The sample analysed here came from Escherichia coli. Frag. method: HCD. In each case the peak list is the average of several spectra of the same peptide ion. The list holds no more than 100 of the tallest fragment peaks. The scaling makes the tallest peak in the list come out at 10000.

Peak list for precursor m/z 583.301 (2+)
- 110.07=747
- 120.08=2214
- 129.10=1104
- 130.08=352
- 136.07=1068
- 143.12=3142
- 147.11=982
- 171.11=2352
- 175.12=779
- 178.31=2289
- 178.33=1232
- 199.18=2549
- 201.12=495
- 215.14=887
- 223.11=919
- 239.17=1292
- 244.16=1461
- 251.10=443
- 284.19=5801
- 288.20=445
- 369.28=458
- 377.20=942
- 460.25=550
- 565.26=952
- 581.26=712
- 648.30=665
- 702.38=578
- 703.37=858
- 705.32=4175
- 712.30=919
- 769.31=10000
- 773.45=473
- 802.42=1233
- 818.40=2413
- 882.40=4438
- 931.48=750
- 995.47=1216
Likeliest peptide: GLLIGMGM[Oxidation]TEK (confidence 60%) or GLLIGM[Oxidation]GMTEK (confidence 40%)
The doubt is over which residue is modified.
Protein: Putative acyl-CoA dehydrogenase AidB (aidB, P33224)
Location: 177-187
Taxon: Escherichia coli
Annotation for the first candidate:
129.10: y1-18
130.08: y1-17
143.12: a2
147.11: y1
171.11: b2
284.19: b3
377.20: y3
581.26: y5
648.30: y6-64
705.32: y7-64
712.30: y6
769.31: y7
818.40: y8-64
882.40: y8
931.48: y9-64
995.47: y9